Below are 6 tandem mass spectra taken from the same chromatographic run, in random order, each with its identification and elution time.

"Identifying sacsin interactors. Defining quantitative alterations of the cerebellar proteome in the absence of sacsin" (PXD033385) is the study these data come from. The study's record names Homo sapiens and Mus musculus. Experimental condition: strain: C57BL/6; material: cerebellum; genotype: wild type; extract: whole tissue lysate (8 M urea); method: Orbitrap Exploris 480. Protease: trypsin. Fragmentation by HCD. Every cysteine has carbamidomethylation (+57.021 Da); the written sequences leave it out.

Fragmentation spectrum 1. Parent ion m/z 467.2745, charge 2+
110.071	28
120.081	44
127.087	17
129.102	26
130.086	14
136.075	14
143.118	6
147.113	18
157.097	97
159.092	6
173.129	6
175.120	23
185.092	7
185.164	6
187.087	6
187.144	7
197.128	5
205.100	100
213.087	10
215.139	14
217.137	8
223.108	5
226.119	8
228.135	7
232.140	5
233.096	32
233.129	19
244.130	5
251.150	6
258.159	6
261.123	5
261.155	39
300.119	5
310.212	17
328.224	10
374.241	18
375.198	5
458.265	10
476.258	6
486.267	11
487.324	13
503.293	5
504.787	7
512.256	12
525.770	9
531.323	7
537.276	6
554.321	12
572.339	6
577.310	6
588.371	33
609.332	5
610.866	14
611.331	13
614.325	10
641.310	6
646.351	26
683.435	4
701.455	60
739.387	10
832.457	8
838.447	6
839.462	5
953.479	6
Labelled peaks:
- y1+ +K, 147.11
- y2+ +N, 261.16
- y3+ +I, 374.24
- y4+ +L, 487.32
- y5+ +T, 588.37
- y6+ +L, 701.46
- b2+ +TM, 233.10
- y1-H2O+, 129.10
- y1-NH3+, 130.09
- y2-NH3+, 244.13
- a2+, 205.10
- int LTL-H2O, 310.21
- int LTL, 328.22
Interpretation: TMLTLINK
Match probability: 0.99
Could also be: none
Retention time: 43.8 min

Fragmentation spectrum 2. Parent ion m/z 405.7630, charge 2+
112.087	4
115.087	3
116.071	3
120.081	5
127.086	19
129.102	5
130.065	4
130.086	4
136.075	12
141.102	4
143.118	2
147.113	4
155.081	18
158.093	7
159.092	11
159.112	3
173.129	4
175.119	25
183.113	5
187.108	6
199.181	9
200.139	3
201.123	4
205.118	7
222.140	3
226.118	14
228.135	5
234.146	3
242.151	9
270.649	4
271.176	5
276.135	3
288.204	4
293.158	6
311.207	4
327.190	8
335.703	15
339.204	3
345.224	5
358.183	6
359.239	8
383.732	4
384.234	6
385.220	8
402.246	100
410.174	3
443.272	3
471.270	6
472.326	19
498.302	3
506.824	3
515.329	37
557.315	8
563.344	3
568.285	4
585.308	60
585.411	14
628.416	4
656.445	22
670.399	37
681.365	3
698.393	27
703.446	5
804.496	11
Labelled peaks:
- y1+ +R, 175.12
- y2+ +L, 288.20
- y3+ +A, 359.24
- y4+ +L, 472.33
- y5+ +L, 585.41
- y6+ +A, 656.45
- b2+ +GP, 155.08
- b3+ +A, 226.12
- b4+ +L, 339.20
- y1-NH3+, 158.09
- y2-NH3+, 271.18
- a2+, 127.09
- a4+, 311.21
- imm. R-NH3, 112.09
Interpretation: GPALLALR
Match probability: 0.99
Could also be: none
Likely also present: SNRLNILGGLR, 3+, precursor 404.91. Ions: y3+ 345.22, b3+ 358.18, y4+ 402.25, b4+ 471.27, y5+ 515.33, b5+ 585.31, y6+ 628.42, b6+ 698.39
Retention time: 43.6 min

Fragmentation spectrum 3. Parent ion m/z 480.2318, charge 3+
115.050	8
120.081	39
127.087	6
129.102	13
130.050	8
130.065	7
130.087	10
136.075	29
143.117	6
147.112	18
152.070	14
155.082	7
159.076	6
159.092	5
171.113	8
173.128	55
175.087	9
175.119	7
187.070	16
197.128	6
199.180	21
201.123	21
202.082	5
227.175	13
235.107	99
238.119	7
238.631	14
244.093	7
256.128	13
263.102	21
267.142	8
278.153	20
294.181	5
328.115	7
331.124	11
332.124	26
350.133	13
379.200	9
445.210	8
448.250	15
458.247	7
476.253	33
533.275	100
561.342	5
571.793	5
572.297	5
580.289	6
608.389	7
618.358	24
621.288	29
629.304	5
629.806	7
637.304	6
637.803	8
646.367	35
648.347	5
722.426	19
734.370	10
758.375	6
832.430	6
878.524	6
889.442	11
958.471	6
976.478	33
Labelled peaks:
- y1+ +K, 147.11
- y2+ +M, 278.15
- y3+ +T, 379.20
- y4+ +P, 476.25
- y4++, 238.63
- y5+ +G, 533.28
- y5++, 267.14
- y6+ +L, 646.37
- y8+ +GE, 832.43
- y9+ +G, 889.44
- y10+ +S, 976.48
- b2+ +DF, 263.10
- b3+ +S, 350.13
- y1-H2O+, 129.10
- y1-NH3+, 130.09
- y4-H2O+, 458.25
- y7-NH3+, 758.38
- y10-H2O+, 958.47
- y12-NH3++, 580.29
- b3-H2O+, 332.12
- b4-H2O+, 445.21
- a2+, 235.11
- int GG, 115.05
- int GP-CO, 127.09
- int LG-CO, 143.12
- int GP, 155.08
- int GE-CO, 159.08
- int LG, 171.11
- int SI-CO, 173.13
- int GE, 187.07
- int SI, 201.12
- int SGG, 202.08
- int GPT-H2O, 238.12
- int GGE, 244.09
- int GPT, 256.13
- int SGGE, 331.12
- imm. F, 120.08
Interpretation: DFSISGGELGPTMK
Match probability: 0.99
Could also be: none
Retention time: 53.8 min

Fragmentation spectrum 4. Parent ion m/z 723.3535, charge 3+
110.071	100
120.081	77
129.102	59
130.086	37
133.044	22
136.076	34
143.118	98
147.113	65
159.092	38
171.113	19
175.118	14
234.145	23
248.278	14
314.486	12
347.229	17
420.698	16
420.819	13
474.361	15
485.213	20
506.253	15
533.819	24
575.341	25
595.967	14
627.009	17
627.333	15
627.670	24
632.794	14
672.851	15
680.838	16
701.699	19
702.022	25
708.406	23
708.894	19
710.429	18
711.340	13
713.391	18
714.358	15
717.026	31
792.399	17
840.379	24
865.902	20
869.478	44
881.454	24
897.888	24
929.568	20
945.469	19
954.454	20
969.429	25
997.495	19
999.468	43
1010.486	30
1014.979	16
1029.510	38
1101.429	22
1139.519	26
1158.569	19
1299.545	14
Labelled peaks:
- y1+ +K, 147.11
- y2+ +S, 234.15
- y3+ +L, 347.23
- y5+ +DL, 575.34
- y7+ +FF, 869.48
- y8+ +C, 1029.51
- y17++, 999.47
- b2+ +GI, 171.11
- b9+, 881.45
- b10+ +E, 1010.49
- y1-H2O+, 129.10
- y1-NH3+, 130.09
- y8-H2O++, 506.25
- a2+, 143.12
- imm. F, 120.08
- imm. C(cam), 133.04
Interpretation: GIPRAPSSDEECFFDLLSK
Match probability: 0.90
Could also be: none
Retention time: 68.3 min

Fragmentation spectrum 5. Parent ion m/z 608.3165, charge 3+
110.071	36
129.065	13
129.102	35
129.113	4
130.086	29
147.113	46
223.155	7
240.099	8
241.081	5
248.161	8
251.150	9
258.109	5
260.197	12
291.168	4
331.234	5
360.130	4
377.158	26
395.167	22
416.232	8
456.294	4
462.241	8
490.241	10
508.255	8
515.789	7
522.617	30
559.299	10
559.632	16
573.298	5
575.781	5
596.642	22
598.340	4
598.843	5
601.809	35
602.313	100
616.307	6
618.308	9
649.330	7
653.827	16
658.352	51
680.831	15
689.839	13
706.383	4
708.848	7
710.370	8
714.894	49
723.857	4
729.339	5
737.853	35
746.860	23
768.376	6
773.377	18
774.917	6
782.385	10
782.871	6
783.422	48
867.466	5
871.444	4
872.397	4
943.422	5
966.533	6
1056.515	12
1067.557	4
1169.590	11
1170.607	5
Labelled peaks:
- y1+ +K, 147.11
- y2+ +L, 260.20
- y3+ +A, 331.23
- y9++, 515.79
- y10++ +D, 573.30
- y11++ +G, 601.81
- y12++ +L, 658.35
- y13++ +L, 714.89
- y14++ +H, 783.42
- y14+++, 522.62
- b2+ +EQ, 258.11
- b3+ +H, 395.17
- b4+ +L, 508.26
- b10++, 575.78
- b12++ +VE, 689.84
- b13++ +N, 746.86
- b14++ +A, 782.39
- y1-H2O+, 129.10
- y1-NH3+, 130.09
- y13-NH3++, 706.38
- y14-NH3++, 774.92
- b2-H2O+, 240.10
- b2-NH3+, 241.08
- b3-H2O+, 377.16
- b4-H2O+, 490.24
- b11-H2O++, 616.31
- b12-H2O++, 680.83
- b13-H2O++, 737.85
- b14-H2O++, 773.38
- prec-H2O+++, 602.31
- int HL-CO, 223.16
- int HL, 251.15
- imm. H, 110.07
- imm. R, 129.11
Interpretation: EQHLLGDRNSVENALK
Match probability: 0.99
Could also be: none
Retention time: 33.3 min

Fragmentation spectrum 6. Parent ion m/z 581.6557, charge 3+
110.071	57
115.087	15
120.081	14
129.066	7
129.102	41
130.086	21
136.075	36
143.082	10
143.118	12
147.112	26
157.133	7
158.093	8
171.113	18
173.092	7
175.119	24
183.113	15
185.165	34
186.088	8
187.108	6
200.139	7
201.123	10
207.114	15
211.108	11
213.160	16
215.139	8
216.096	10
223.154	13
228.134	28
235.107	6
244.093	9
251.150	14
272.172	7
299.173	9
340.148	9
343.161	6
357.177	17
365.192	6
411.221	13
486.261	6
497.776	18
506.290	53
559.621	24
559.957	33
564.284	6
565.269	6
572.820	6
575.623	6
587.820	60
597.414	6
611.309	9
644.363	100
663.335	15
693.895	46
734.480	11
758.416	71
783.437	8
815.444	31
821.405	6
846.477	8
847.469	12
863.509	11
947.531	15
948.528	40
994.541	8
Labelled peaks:
- y1+ +R, 175.12
- y9++, 506.29
- y10++ +Y, 587.82
- y11++ +L, 644.36
- y12++ +V, 693.90
- y13++ +E, 758.42
- y14++ +N, 815.44
- b2+ +LN, 228.13
- b3+ +E, 357.18
- y1-NH3+, 158.09
- y9-NH3+, 994.54
- y9-NH3++, 497.78
- b2-NH3+, 211.11
- b3-NH3+, 340.15
- a2+, 200.14
- int VL-CO, 185.17
- int VL, 213.16
- int SQ, 216.10
- int NE, 244.09
- int NEV, 343.16
- imm. Y, 136.08
Interpretation: LNEVLYPPLRSSQAR
Match probability: 0.99
Could also be: none
Retention time: 39.2 min